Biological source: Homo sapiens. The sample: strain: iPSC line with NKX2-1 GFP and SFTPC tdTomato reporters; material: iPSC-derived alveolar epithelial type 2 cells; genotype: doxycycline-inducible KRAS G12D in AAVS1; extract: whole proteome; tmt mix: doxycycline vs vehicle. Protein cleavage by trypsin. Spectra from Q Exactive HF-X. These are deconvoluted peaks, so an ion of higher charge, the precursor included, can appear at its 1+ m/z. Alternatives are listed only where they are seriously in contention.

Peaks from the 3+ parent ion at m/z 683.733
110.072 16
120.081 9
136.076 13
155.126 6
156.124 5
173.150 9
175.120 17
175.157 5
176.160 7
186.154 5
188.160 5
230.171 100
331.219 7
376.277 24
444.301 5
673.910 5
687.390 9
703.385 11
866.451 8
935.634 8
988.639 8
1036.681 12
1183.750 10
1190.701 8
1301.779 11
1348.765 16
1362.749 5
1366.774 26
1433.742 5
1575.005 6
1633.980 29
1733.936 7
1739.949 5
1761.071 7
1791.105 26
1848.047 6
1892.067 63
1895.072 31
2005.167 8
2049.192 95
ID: (+42.01)-TDSK(+229.16)YFTTTK(+229.16)K(+229.16)
Confidence: very strong
Next best: none in contention
Molecular formula: C85[13C]12H156N17[15N]3O27; Calculated monoisotopic mass: 2048.1762 Da; Bonds covered: 6 of 10; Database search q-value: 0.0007; Measured neutral mass: 2048.177 Da; Residues the ladder does not order: T1-D2, S3-K4, T8-K10
Ion assignments: 230.17 is whole tag, 2049.19 is prec, 1791.11 is y9, 376.28 is y1, 136.08 is Y immonium, 1036.68 is y5, 703.39 is b4, 1183.75 is y6, 120.08 is F immonium, 866.45 is b5, 935.63 is y4, 673.91 is y7^2+